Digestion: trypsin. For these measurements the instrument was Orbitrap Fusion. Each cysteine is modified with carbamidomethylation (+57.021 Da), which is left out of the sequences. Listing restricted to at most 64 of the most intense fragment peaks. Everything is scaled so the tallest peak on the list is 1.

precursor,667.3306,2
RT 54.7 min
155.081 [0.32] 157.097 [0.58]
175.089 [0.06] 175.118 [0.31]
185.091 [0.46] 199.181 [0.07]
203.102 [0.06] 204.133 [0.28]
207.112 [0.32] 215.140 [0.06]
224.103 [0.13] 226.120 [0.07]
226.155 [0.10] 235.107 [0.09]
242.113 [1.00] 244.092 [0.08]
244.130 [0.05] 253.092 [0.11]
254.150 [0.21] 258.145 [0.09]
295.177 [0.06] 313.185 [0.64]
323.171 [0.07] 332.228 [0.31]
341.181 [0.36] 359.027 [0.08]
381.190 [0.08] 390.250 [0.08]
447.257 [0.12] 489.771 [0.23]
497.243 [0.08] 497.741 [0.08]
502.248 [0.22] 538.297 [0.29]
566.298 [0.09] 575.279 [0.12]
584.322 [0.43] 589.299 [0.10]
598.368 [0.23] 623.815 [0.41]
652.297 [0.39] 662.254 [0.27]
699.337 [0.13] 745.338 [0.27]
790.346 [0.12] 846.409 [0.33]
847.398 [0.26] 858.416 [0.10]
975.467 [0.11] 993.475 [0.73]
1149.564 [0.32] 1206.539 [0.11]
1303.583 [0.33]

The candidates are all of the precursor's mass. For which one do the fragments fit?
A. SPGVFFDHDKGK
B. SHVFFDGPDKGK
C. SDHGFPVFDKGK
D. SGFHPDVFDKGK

Candidate A: SPGVFFDHDKGK. The matched b and y ions number 13 for A, 5 for B, 5 for C and 4 for D.

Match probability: 0.99
Annotation: [(242.11, "b3+"), (993.48, "y8+"), (313.19, "a4+"), (157.10, "a2+"), (185.09, "b2+"), (623.82, "y11++"), (341.18, "b4+"), (846.41, "y7+"), (1149.56, "y10+"), (155.08, "internal PG"), (332.23, "y3+"), (204.13, "y2+"), (254.15, "internal PGV"), (224.10, "b3-H2O+"), (699.34, "y6+"), (575.28, "y10++"), (447.26, "y4+"), (253.09, "internal DH"), (975.47, "y8-H2O+"), (566.30, "y5-H2O+"), (497.74, "y8++ iso1"), (497.24, "y8++"), (381.19, "internal HDK"), (323.17, "b4-H2O+"), (244.13, "internal DK")]